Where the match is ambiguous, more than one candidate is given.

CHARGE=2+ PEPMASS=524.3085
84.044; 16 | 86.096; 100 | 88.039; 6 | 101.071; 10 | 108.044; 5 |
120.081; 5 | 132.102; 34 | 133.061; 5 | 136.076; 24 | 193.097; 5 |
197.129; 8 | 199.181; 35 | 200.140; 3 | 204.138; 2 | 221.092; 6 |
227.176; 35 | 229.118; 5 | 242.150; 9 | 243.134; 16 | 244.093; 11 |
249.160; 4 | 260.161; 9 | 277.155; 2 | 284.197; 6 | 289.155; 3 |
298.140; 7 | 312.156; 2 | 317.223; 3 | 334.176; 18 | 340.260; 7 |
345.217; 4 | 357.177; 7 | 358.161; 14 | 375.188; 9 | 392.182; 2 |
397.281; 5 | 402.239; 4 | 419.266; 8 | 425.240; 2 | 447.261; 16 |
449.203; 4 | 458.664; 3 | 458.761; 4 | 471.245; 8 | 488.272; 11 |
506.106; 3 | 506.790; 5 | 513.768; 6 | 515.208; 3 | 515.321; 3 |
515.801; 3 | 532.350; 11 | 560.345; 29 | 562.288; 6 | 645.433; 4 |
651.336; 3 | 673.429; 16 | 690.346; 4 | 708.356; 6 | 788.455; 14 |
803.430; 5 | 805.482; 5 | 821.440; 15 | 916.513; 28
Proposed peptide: ILLGYLDQL
Confidence: 0.99
Lower-ranked matches: none
Chemical formula: C50H82N10O14
Calculated mass: 1046.6012 Da
Mass error: +1.2 ppm
Intensity explained: 85%
Protein match: DnaJ homolog subfamily C member 16 (DNAJC16, Q9Y2G8)
Species: Homo sapiens
Measured neutral mass: 1046.602 Da
Order not fixed by the main ion series: none
Fragment ions:
mz,ion
84.044,imm. Q-17
86.096,imm. L/I
88.039,imm. D
101.071,imm. Q
132.102,y1
136.076,imm. Y
193.097,internal-GY-28
199.181,a2
221.092,internal-GY
227.176,b2
229.118,internal-LD
242.150,y2-18
243.134,y2-17
244.093,internal-DQ
249.160,internal-YL-28
260.161,y2
277.155,internal-YL
284.197,internal-LLG
334.176,internal-LGY
340.260,b3
357.177,y3-18
358.161,y3-17
375.188,y3
392.182,internal-YLD
397.281,b4
447.261,internal-LLGY
449.203,internal-GYLD
471.245,y4-17
488.272,y4
532.350,a5
560.345,b5
645.433,a6
651.336,y5
673.429,b6
690.346,y6-18
708.356,y6
788.455,b7
803.430,y7-18
821.440,y7
916.513,b8

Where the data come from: Species of origin: Homo sapiens. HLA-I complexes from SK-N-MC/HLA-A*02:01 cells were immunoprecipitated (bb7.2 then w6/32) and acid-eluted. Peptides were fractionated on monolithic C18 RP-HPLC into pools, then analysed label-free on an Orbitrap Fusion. Sample conditions: run type: fraction series; strain: SK-N-MC expressing HLA-A*02:01; material: cells; health: Ewing sarcoma; treatment: interferon gamma; dose: 100 IU/mL; time: 24 h; extract: HLA class I peptides (bb7.2 immunoprecipitation); fraction: 9. Was there a digestion step? No, the peptides were measured without protease treatment. For these measurements the instrument was Orbitrap Fusion and fragmentation was done by HCD.